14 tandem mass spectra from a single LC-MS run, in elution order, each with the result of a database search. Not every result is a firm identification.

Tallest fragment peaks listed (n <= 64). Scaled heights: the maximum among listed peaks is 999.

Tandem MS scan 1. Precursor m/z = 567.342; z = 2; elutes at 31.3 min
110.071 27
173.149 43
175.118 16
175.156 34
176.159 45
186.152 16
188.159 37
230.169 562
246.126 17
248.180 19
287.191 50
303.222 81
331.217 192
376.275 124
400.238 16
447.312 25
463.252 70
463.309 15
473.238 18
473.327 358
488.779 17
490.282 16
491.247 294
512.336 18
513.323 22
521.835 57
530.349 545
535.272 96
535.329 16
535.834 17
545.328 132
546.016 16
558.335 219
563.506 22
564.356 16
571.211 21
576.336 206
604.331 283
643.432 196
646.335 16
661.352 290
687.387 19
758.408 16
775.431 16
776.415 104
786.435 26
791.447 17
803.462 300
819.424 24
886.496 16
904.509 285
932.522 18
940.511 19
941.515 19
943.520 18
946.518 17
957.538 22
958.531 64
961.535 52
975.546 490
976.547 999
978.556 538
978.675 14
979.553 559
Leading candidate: VYEVLGPK[TMT6plex], 90%
Calculated monoisotopic mass: 1132.6695 Da
Matched intensity: 41%
Fragment annotation:
230.17 intact tag
376.28 y1
463.25 a4
473.24 b4-H2O
473.33 y2
491.25 b4
512.34 y3-H2O
513.32 y3-NH3
530.35 y3
558.34 precursor-H2O 2+
576.34 a5
604.33 b5
643.43 y4
661.35 b6
758.41 b7

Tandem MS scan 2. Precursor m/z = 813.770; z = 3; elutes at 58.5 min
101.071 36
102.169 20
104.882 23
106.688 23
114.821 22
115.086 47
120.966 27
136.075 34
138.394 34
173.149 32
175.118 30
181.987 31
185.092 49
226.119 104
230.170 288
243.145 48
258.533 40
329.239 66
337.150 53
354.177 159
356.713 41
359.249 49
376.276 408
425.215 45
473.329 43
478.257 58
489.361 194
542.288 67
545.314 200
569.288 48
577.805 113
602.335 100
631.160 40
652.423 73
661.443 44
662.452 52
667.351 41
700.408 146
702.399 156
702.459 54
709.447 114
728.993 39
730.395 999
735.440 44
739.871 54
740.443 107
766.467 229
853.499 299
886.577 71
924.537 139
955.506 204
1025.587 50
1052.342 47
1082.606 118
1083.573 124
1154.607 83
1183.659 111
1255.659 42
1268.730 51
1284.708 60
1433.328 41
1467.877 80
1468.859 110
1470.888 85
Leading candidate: [TMT6plex]-VTN[Deamidated]GQPQQATTGTASGGYIK[TMT6plex] picked at isotope +1, 90%
Calculated monoisotopic mass: 2437.2855 Da
Matched intensity: 70%
Fragment annotation:
101.07 imm Q
136.08 imm Y
226.12 internal-QP
230.17 intact tag
329.24 b1
354.18 internal-QPQ
359.25 y1-NH3
376.28 y1
425.22 internal-PQQA
489.36 y2
545.31 b3
602.34 b4
652.42 y3
702.40 a5
709.45 y4
730.40 b5
766.47 y5
853.50 y6
924.54 y7
955.51 b7
1025.59 y8
1082.61 y9
1083.57 b8
1154.61 b9
1183.66 y10
1255.66 b10
1284.71 y11

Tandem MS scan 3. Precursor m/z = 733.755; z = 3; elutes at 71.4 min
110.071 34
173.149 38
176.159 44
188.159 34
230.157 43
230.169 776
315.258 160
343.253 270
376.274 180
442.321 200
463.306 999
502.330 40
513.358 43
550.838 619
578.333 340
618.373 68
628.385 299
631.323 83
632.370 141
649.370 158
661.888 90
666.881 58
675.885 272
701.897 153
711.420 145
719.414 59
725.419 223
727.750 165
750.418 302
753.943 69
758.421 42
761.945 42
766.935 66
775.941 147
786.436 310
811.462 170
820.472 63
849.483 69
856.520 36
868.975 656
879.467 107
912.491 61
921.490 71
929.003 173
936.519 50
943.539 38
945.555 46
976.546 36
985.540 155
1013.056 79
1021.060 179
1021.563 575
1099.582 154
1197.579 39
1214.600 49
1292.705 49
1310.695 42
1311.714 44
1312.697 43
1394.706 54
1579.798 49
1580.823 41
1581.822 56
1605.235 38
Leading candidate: [TMT6plex]-IVADK[TMT6plex]DYSVTAN[Deamidated]SK[TMT6plex], 99%
Calculated monoisotopic mass: 2198.2403 Da
Matched intensity: 73%
Fragment annotation:
230.17 intact tag
315.26 a1
343.25 b1
376.27 y1
442.32 b2
463.31 y2
513.36 b3
550.84 b6 2+
578.33 y3
628.39 b4
632.37 b7 2+
649.37 y4
666.88 b8-H2O 2+
675.89 b8 2+
725.42 b9 2+
727.75 precursor-H2O 3+
750.42 y5
766.94 b10-H2O 2+
775.94 b10 2+
786.44 y10 2+
811.46 b11 2+
849.48 y6
868.98 b12 2+
879.47 y12 2+
912.49 b13 2+
929.00 y13 2+
936.52 y7
1099.58 y8
1197.58 y9-NH3
1214.60 y9

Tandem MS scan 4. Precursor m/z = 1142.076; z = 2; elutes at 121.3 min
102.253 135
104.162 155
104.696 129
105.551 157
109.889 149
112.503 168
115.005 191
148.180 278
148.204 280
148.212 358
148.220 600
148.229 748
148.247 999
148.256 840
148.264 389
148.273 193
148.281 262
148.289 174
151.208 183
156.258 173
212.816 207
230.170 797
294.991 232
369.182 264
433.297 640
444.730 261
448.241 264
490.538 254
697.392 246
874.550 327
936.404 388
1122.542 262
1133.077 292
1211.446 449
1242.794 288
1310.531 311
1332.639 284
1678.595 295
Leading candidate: [TMT6plex]-MSNEEDC[Carbamidomethyl]DVVINTLGK[TMT6plex] picked at isotope +1, 55% or other, 45%
Fragment annotation:
230.17 intact tag
433.30 y2
448.24 b2
874.55 y6
1133.08 precursor-NH3 2+

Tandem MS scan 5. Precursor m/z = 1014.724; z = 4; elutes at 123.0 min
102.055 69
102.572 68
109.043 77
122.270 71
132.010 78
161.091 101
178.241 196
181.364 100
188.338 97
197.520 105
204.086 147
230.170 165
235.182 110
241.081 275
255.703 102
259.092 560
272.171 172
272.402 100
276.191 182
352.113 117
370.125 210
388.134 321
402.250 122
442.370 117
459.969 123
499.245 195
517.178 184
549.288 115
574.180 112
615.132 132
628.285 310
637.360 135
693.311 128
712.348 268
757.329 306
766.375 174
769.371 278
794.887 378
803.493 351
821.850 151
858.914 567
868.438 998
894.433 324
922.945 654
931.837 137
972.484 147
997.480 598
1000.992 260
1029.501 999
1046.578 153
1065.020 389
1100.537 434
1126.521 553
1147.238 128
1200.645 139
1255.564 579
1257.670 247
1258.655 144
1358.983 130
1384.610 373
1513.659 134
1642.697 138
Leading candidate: [TMT6plex]-DFGYGVEEEEEEAAAAAGGVGAGAGGGC[Carbamidomethyl]GPGGADSSK[TMT6plex]PR picked at isotope +1, 99%
Calculated monoisotopic mass: 4053.8652 Da
Matched intensity: 74%
Fragment annotation:
102.06 imm E
230.17 intact tag
241.08 internal-EE-H2O
259.09 internal-EE
272.17 y2
370.13 internal-EEE-H2O
388.13 internal-EEE
402.25 y5 2+
517.18 internal-EEEE
549.29 b3
712.35 b4
766.38 y14 2+
769.37 b5
794.89 y15 2+
803.49 y5
858.91 y17 2+
868.44 b6
894.43 y18 2+
922.95 y19 2+
972.48 y20 2+
997.48 b7
1000.99 y21 2+
1029.50 y22 2+
1046.58 y8
1065.02 y23 2+
1100.54 y24 2+
1126.52 b8
1200.65 y10
1255.56 b9
1257.67 y11
1384.61 b10
1513.66 b11
1642.70 b12

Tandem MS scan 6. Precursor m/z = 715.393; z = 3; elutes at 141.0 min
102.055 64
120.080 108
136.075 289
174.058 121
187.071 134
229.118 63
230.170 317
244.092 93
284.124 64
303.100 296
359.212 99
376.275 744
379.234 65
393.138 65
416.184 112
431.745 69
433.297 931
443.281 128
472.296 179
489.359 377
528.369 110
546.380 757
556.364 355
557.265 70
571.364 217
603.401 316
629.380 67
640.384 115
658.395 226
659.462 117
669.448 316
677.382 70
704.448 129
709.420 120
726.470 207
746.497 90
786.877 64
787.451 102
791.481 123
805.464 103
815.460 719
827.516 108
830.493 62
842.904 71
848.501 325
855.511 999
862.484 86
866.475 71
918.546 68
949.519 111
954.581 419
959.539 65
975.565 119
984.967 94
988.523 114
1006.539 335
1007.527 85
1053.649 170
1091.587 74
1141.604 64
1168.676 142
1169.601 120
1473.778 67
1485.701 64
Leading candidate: [TMT6plex]-EIVSFGSGYGGN[Deamidated]SLLGK[TMT6plex], 95%
Calculated monoisotopic mass: 2143.1567 Da
Matched intensity: 46%
Fragment annotation:
102.06 imm E
120.08 imm F
136.08 imm Y
230.17 intact tag
359.21 b1
376.28 y1
393.14 internal-YGGN[Deamidated]
433.30 y2
472.30 b2
528.37 y3-H2O
546.38 y3
571.36 b3
640.38 b4-H2O
658.40 b4
659.46 y4
746.50 y5
787.45 b5-H2O
805.46 b5
862.48 b6
918.55 y7
949.52 b7
975.57 y8
988.52 b8-H2O
1006.54 b8
1141.60 a9
1169.60 b9
1485.70 b13

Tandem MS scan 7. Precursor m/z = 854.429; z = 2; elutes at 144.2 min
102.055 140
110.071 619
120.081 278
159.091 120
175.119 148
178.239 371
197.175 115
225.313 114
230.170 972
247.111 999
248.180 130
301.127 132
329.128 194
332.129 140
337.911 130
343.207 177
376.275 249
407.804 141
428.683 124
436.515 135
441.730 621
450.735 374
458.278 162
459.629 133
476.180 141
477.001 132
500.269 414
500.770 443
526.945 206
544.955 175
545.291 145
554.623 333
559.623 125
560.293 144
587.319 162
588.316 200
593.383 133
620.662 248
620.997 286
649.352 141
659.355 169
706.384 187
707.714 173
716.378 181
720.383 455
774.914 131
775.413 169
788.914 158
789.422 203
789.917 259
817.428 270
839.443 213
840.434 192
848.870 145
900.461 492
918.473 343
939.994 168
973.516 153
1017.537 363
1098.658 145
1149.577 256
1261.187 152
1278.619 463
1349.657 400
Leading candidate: [TMT6plex]-QAENDISNDDK[TMT6plex] picked at isotope +1, 30% or [TMT6plex]-Q[Deamidated]AENDISNDDK[TMT6plex], 25% or other, 45%
The extra dalton could be deamidation or an isotope peak.
Fragment annotation (best match):
720.38 y4
1149.58 y8
1278.62 y9
1349.66 y10

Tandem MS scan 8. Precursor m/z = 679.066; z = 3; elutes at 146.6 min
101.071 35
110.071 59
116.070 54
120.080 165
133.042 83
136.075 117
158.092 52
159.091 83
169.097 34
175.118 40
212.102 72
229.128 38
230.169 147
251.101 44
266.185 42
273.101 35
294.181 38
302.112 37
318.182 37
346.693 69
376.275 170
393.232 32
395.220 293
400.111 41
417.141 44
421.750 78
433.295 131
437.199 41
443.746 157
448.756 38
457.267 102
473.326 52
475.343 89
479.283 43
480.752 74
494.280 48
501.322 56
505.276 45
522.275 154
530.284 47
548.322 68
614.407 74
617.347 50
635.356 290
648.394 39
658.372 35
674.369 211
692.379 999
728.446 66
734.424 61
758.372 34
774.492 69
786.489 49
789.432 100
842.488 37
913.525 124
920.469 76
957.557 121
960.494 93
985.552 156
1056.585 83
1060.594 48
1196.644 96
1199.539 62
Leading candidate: [TMT6plex]-ASLINNAFQLVSN[Deamidated]GK[TMT6plex], 90%
Calculated monoisotopic mass: 2034.1515 Da
Matched intensity: 29%
Fragment annotation:
101.07 imm Q
120.08 imm F
230.17 intact tag
318.18 y4 2+
376.28 y1
433.30 y2
473.33 a3
479.28 y7-H2O 2+
501.32 b3
548.32 y3
614.41 b4
617.35 y4-H2O
635.36 y4
728.45 b5
734.42 y5
842.49 b6
913.53 b7
957.56 y7-H2O
1060.59 b8

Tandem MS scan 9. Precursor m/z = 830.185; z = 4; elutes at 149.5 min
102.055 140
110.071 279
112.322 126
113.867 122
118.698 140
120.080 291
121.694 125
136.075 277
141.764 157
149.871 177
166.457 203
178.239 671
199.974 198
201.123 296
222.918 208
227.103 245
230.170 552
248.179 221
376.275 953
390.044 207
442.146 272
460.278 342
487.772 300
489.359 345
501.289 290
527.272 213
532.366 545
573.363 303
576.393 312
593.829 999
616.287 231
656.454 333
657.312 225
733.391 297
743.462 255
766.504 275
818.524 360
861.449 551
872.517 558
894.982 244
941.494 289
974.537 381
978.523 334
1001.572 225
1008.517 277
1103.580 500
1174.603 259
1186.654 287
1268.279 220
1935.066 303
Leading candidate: [TMT6plex]-VMIC[Carbamidomethyl]QLEVTPETSLEALTMAHSN[Deamidated]GVK[TMT6plex], 90%
Calculated monoisotopic mass: 3316.7123 Da
Matched intensity: 33%
Fragment annotation:
102.06 imm E
110.07 imm H
230.17 intact tag
376.28 y1
460.28 b2
532.37 y3
573.36 b3
657.31 internal-PETSLE
733.39 b4
861.45 b5
974.54 b6
1103.58 b7
1174.60 y9

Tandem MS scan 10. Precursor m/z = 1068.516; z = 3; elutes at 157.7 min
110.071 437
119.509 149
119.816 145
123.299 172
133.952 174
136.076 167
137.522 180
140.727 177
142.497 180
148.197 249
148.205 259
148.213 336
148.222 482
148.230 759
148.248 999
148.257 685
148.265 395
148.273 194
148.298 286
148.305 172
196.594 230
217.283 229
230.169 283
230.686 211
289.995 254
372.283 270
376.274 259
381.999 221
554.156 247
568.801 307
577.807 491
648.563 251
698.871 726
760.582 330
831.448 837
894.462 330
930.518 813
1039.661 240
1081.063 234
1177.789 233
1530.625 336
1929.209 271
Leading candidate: [TMT6plex]-DELMLVHSLEYIDLMETTQYMNER picked at isotope +1, 55% or other, 45%
Fragment annotation:
110.07 imm H
136.08 imm Y
230.17 intact tag
568.80 b8-H2O 2+
577.81 b8 2+
698.87 b10 2+
831.45 b5
894.46 b13 2+
930.52 b6

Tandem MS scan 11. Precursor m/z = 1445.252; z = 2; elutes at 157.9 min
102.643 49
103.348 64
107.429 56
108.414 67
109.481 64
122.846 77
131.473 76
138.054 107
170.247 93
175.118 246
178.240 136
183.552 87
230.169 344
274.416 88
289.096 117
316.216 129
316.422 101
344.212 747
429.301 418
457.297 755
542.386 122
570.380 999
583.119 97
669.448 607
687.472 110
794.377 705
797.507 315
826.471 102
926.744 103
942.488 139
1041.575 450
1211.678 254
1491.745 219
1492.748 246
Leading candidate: [TMT6plex]-NILVQEDLGWPTGLTIDYLNNDR picked at isotope +1, 90%
Calculated monoisotopic mass: 2887.4919 Da
Matched intensity: 79%
Fragment annotation:
175.12 y1
230.17 intact tag
316.22 a1
344.21 b1
429.30 a2
457.30 b2
542.39 a3
570.38 b3
669.45 b4
794.38 y6
797.51 b5
1041.58 b7
1211.68 b9
1491.75 y13
1492.75 y13 iso1

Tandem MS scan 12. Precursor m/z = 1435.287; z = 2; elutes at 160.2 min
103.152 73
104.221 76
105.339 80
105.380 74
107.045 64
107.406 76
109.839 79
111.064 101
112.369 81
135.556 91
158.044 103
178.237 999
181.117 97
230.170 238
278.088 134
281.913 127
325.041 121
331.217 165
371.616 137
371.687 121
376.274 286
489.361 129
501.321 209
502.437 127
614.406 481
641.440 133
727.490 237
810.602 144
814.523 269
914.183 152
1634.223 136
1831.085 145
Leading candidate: [TMT6plex]-TIGLLSPGFSEDSETEINFLLK[TMT6plex] picked at isotope +1, 90%
Calculated monoisotopic mass: 2867.5574 Da
Matched intensity: 37%
Fragment annotation:
230.17 intact tag
331.22 b1
376.27 y1
489.36 y2
501.32 b3
614.41 b4
727.49 b5
814.52 b6

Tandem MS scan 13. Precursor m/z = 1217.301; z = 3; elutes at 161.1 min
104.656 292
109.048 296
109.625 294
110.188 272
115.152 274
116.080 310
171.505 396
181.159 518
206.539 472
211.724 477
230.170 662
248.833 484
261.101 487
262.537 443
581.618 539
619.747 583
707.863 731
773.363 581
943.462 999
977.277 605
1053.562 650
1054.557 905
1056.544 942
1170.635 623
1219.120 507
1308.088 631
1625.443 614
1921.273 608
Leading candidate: [TMT6plex]-QN[Deamidated]GGEGGIIINMSSLAGLMPVAQQPVYC[Carbamidomethyl]ASK[TMT6plex], 55% or other, 45%
Fragment annotation:
230.17 intact tag
773.36 b6
943.46 b8
1053.56 y7
1056.54 b9

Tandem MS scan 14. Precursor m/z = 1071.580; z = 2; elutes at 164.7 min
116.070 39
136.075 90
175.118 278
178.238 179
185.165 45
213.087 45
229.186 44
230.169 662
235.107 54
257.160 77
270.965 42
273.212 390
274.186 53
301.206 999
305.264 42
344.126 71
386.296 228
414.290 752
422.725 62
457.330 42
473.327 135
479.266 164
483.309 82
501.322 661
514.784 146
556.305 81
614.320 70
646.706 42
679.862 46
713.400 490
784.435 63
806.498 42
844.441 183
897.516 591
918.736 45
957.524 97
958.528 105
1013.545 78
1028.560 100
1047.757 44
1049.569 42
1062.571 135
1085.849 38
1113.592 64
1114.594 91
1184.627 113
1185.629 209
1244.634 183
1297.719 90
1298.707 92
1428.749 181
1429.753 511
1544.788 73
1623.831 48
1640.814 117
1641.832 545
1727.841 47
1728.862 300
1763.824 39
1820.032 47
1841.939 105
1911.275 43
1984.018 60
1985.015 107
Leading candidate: [TMT6plex]-ALSPDMLATDLAYYLVR picked at isotope +1, 99%
Calculated monoisotopic mass: 2140.1441 Da
Matched intensity: 79%
Fragment annotation:
136.08 imm Y
175.12 y1
213.09 internal-PD
230.17 intact tag
235.11 internal-AY
257.16 y2-NH3
273.21 a1
274.19 y2
301.21 b1
344.13 internal-PDM
386.30 a2
414.29 b2
473.33 a3
483.31 b3-H2O
501.32 b3
713.40 b5
784.44 y6
844.44 b6
897.52 y7
957.52 b7
958.53 b7 iso1
1028.56 b8
1062.57 precursor-NH3 2+
1113.59 y9
1114.59 y9 iso1
1184.63 y10
1185.63 y10 iso1
1244.63 b10
1297.72 y11
1428.75 b12
1429.75 b12 iso1
1640.81 y14
1641.83 y14 iso1

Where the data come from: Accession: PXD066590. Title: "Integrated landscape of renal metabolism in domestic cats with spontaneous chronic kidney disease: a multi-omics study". Source species: Felis catus. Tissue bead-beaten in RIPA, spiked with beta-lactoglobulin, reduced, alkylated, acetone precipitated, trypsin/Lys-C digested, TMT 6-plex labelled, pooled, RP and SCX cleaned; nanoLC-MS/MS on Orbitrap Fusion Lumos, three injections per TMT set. Recorded for this sample: material: kidney cortex. Proteolysis: trypsin. Instrument for these spectra: Orbitrap Fusion Lumos.